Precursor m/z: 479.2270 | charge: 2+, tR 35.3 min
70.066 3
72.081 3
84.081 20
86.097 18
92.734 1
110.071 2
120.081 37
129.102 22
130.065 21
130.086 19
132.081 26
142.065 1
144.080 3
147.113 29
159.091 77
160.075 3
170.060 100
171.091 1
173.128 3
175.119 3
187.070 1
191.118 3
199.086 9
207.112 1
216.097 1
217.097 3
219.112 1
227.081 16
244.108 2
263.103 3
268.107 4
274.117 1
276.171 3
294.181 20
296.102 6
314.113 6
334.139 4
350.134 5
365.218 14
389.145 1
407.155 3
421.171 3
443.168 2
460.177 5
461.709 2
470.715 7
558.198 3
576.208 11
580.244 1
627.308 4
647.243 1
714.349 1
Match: WGSFDAFK (98%)
PTMs: none | Precursor mass error: +0.2 ppm | Backbone bonds with an ion: 5 of 7
Fragment annotation:
- 159.091: imm(W)
- 120.081: imm(F)
- 147.113: y(1)
- 129.102: y(1)-H2O
- 294.181: y(2)
- 84.081: imm(K-NH3)
- 130.086: y(1)-NH3
- 365.218: y(3)
- 470.715: p-NH3 2+
- 350.134: internal-SFD
- 334.139: internal-FDA
- 627.308: y(5)
- 421.171: internal-SFDA
- 407.155: internal-GSFD
- 276.171: y(2)-H2O
- 244.108: b(2)
- 714.349: y(6)

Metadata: For digestion, trypsin was used. Instrument = Q Exactive.